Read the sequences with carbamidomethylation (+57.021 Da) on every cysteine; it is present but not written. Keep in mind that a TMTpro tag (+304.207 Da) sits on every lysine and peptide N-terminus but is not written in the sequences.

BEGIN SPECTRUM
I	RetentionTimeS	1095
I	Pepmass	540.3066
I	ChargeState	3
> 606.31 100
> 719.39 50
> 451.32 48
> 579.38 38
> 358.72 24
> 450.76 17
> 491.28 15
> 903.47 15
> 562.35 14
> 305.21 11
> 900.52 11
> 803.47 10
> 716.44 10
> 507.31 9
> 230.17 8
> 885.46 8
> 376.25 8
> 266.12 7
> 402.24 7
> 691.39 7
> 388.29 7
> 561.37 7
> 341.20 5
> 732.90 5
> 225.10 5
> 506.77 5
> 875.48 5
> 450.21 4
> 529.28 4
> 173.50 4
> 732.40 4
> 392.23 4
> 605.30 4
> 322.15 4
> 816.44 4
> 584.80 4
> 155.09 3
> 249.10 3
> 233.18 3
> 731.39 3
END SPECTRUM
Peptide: ADDLPSHQK, near certain
PTMs: only the fixed ones
Chemical formula: C58[13C]14H117N15[15N]4O22
Monoisotopic mass: 1617.8972 Da
Precursor mass error: +0.5 ppm
Matched intensity: 87%
Bond coverage: 8 of 8
Protein match: Serine/threonine-protein kinase LMTK2 (Lmtk2, D3ZBH5)
Taxon: Rattus norvegicus
Measured neutral mass: 1617.898 Da
Fragment annotation: internal-SH 225.10; internal-HQ 266.12; cleaved tag 305.21; internal-PSH 322.15; y3 2+ 358.72; b1 376.25; y4 2+ 402.24; internal-PSHQ 450.21; y5 2+ 450.76; y1 451.32; b2 491.28; y6 2+ 507.31; y2-H2O 561.37; y2-NH3 562.35; y2 579.38; b8 2+ 584.80; b3 606.31; a4 691.39; y3 716.44; b4 719.39; y4 803.47; b5 816.44; a6 875.48; b6-H2O 885.46; y5 900.52; b6 903.47

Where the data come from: In terms of species, the sample is from Rattus norvegicus. Conditions of this sample: material: whole brain. Peptides were generated by digestion with trypsin. Acquired on Orbitrap Fusion with HCD.